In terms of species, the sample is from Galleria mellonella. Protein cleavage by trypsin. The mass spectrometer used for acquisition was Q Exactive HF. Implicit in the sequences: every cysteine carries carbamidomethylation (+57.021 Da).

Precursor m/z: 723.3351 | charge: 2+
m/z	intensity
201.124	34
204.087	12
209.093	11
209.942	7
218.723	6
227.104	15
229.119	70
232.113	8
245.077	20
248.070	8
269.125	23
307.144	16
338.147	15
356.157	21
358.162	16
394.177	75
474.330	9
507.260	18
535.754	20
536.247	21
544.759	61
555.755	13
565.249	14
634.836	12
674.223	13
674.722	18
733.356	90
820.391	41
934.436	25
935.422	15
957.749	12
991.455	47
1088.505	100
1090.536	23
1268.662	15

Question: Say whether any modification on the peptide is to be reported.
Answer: No.

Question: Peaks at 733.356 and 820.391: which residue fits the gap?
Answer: The spacing of 87.035 matches serine (S), whose residue mass is 87.032.

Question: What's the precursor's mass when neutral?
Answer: Evaluating 2 × (m/z − 1.00728) gives 1444.656 Da.

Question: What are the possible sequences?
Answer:
  IDEPGNSPEISCK: secure, 99%

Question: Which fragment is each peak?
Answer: 201.124 (a2) | 209.093 (internal-EP-18) | 227.104 (internal-EP) | 229.119 (b2) | 245.077 (internal-DE) | 248.070 (internal-SC) | 269.125 (internal-PGN) | 307.144 (y2) | 356.157 (internal-PGNS) | 358.162 (b3) | 394.177 (y3) | 507.260 (y4) | 535.754 (y10-18^2) | 536.247 (y10-17^2) | 544.759 (y10^2) | 733.356 (y6) | 820.391 (y7) | 934.436 (y8) | 991.455 (y9) | 1088.505 (y10)